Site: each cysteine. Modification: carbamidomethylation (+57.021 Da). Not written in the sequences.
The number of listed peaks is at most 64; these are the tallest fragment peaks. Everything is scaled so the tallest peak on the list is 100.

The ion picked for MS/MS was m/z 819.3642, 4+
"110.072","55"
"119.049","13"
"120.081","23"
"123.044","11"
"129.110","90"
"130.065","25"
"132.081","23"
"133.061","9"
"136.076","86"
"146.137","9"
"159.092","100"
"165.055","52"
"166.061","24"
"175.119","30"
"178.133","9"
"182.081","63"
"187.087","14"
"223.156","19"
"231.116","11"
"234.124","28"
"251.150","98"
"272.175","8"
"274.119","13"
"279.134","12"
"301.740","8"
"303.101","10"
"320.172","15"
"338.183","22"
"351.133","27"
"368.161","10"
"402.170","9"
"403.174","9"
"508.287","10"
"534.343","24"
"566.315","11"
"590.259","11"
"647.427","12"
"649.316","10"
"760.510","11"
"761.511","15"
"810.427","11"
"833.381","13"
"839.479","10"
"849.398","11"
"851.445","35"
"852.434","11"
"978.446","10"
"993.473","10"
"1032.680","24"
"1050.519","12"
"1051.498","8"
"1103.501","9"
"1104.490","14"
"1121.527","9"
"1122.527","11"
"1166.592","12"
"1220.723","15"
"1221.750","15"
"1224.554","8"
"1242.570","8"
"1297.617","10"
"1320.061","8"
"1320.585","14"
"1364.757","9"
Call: LHSLGPEDEGVYHCAPSAWVQHADYSWY, 0.90
Mods: only the fixed ones
Precursor error: +0.8 ppm
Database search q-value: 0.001
Species: Homo sapiens
Measured neutral mass: 3273.428 Da
Cleavage: one end was not made by the enzyme
Order not shown by the fragments: L1-H2, L4-G5, P6-D8, G10-Y12, H13-A15, P16-V20, Q21-S26
Annotation: imm. W 159.092, b2 251.150, imm. Y 136.076, y1 182.081, imm. H 110.072, b3 338.183, a2 223.156, b3-H2O 320.172, b24-NH3++ 1320.585, b15++ 833.381, internal SW 274.119, b8 849.398, y2 368.161, b12 1297.617, b9 978.446, b12++ 649.316, b5 508.287, b20++ 1103.501

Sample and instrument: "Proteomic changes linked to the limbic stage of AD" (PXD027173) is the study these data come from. Sampled organism(s): Homo sapiens. Recorded for this sample: material: brain tissue, entorhinal cortex; clinical group: Alzheimer's disease (Braak stage III-IV); extract: NAS-d3 chemical acetylation, unenriched peptides (global proteome and acetylome). The protease used was trypsin. Instrument used: Q Exactive HF. Fragmentation used: HCD.